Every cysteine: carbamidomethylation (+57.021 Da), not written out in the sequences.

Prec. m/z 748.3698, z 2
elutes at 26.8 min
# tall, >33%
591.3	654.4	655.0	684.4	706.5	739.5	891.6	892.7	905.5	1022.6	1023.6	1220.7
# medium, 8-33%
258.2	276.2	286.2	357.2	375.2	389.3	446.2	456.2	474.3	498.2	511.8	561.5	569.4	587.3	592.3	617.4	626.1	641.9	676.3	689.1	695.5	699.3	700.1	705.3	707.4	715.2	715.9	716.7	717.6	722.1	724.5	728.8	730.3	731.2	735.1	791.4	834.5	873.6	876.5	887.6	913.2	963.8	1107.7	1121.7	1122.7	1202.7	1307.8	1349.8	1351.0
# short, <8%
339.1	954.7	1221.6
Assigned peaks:
y2	276.2
y3	389.3
y5	591.3
y6	706.5
y7	834.5
y8	891.6
y9	1022.6
y10	1121.7
y10(2+)	561.5
y11(2+)	626.1
y12	1307.8
y12(2+)	654.4
y13(2+)	705.3
b4	375.2
b5	474.3
b9	905.5
b11	1107.7
b12	1220.7
b13	1349.8
y2-18	258.2
y8-18	873.6
b4-18	357.2
b5-18	456.2
b6-18	587.3
b9-18	887.6
b12-18	1202.7
a5 or y8(2+)	446.2
parent-18(2+)	739.5
y5+i	592.3
y6+i	707.4
y8+i	892.7
y9+i	1023.6
y10+i	1122.7
b12+i	1221.6
b13+i	1351.0
Candidates, best first:
1. STGEVMGKDTTLEK (0.99)
Explained intensity: 69%
Protein: Carbamoyl phosphate synthase large chain (carB, A6QGA4)
Position in protein: 906-919
Taxon: Staphylococcus aureus
Observed mass: 1494.725 Da

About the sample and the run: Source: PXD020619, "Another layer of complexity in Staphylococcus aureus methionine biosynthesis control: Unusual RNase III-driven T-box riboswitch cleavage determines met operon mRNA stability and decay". Sample organism: Staphylococcus aureus subsp. aureus str. Newman. The sample: strain: Newman; material: cells; medium: chemically defined medium without methionine; treatment: methionine addition after methionine deprivation; dose: 10 mM methionine; time: 240 min after methionine addition; method: Orbitrap Elite, label-free. Cleavage enzyme: trypsin. The method of fragmentation was CID. Fragments were measured at unit resolution, so match them within 0.5 m/z.